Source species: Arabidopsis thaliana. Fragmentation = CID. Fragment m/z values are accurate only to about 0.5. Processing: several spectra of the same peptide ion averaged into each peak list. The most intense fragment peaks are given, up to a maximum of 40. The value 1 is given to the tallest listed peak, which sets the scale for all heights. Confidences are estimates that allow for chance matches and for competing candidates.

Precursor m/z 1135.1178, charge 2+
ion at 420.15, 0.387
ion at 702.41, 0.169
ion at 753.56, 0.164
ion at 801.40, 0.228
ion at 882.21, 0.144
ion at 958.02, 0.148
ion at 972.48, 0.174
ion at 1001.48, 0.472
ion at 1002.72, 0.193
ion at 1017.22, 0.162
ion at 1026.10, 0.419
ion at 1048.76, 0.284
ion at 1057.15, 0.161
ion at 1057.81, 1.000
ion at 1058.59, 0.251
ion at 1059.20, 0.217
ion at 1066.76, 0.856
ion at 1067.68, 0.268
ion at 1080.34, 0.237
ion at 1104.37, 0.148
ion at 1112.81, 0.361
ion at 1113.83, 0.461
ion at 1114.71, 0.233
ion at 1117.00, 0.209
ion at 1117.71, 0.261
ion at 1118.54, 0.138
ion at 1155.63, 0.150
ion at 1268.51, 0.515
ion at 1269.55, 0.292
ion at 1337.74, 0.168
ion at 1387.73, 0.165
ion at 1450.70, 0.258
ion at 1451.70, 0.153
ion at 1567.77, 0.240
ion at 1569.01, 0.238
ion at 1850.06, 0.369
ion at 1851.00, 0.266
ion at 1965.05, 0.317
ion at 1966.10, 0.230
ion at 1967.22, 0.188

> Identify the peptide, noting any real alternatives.
(itraq8)-DFGEETTALSIVNK(itraq8)H - near certain

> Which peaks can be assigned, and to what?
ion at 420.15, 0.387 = b1
ion at 702.41, 0.169 = y3
ion at 753.56, 0.164 = ?
ion at 801.40, 0.228 = y4
ion at 882.21, 0.144 = b5
ion at 958.02, 0.148 = ?
ion at 972.48, 0.174 = ?
ion at 1001.48, 0.472 = y6
ion at 1002.72, 0.193 = ?
ion at 1017.22, 0.162 = ?
ion at 1026.10, 0.419 = ?
ion at 1048.76, 0.284 = ?
ion at 1057.15, 0.161 = ?
ion at 1057.81, 1.000 = b14(2+)
ion at 1058.59, 0.251 = ?
ion at 1059.20, 0.217 = ?
ion at 1066.76, 0.856 = ?
ion at 1067.68, 0.268 = ?
ion at 1080.34, 0.237 = ?
ion at 1104.37, 0.148 = ?
ion at 1112.81, 0.361 = ?
ion at 1113.83, 0.461 = ?
ion at 1114.71, 0.233 = ?
ion at 1117.00, 0.209 = ?
ion at 1117.71, 0.261 = ?
ion at 1118.54, 0.138 = ?
ion at 1155.63, 0.150 = b8
ion at 1268.51, 0.515 = b9
ion at 1269.55, 0.292 = b9 13C
ion at 1337.74, 0.168 = ?
ion at 1387.73, 0.165 = y10
ion at 1450.70, 0.258 = b11-H2O
ion at 1451.70, 0.153 = b11-H2O 13C
ion at 1567.77, 0.240 = b12
ion at 1569.01, 0.238 = ?
ion at 1850.06, 0.369 = y14
ion at 1851.00, 0.266 = y14 13C
ion at 1965.05, 0.317 = ?
ion at 1966.10, 0.230 = ?
ion at 1967.22, 0.188 = ?

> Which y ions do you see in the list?
y3, y4, y6, y10 and y14.

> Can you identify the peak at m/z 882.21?
That peak, m/z 882.21, is b5: the first 5 residues (DFGEE), charge 1+.

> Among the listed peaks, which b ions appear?
b1, b5, b8, b9, b12 and b14.

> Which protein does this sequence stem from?
Small ribosomal subunit protein eS12z (RPS12A, Q9S9P1), residues 126 to 140.